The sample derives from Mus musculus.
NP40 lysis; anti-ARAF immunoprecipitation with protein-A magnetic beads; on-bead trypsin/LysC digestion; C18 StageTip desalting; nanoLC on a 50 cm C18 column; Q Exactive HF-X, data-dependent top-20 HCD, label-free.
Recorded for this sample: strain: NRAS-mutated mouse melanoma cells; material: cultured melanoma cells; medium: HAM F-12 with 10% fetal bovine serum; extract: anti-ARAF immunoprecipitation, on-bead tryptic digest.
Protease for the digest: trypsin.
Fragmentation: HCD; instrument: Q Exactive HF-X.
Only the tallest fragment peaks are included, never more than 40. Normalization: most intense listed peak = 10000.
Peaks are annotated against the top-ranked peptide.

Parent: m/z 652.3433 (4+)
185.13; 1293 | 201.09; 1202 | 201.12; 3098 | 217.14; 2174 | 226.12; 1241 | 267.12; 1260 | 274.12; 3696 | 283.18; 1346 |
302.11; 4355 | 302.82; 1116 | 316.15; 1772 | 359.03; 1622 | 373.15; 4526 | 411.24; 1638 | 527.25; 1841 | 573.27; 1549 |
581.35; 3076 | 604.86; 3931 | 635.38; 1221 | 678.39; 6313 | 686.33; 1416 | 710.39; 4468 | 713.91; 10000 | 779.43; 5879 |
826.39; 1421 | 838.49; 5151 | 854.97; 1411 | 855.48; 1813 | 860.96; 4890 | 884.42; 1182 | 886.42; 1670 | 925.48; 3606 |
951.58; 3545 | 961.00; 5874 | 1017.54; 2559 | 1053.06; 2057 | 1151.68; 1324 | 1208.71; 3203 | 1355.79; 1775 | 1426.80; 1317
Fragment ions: 411.24 y3 +HVR, 581.35 y5 +GI, 710.39 y6 +E, 838.49 y7 +K, 951.58 y8 +L, 1151.68 y10 +SL, 1208.71 y11 +G, 604.86 y11++, 1355.79 y12 +F, 678.39 y12++, 713.91 y13++ +A, 779.43 y14++ +M, 860.96 y15++ +Y, 925.48 y16++ +E, 961.00 y17++ +A, 1017.54 y18++ +L, 1053.06 y19++ +A, 201.12 b2 +TV, 316.15 b3 +D, 573.27 b5 +WA, 886.42 b8 +LAE, 185.13 int(AL), 201.09 int(AE), 274.12 int(DW-CO), 302.11 int(DW), 373.15 int(DWA)
Peptide call: TVDWALAEYMAFGSLLKEGIHVR - 99%
Precursor mass error: +3.0 ppm
Matched intensity: 82%
Cleavages seen: 17 of 22
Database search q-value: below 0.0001
Measured neutral mass: 2605.344 Da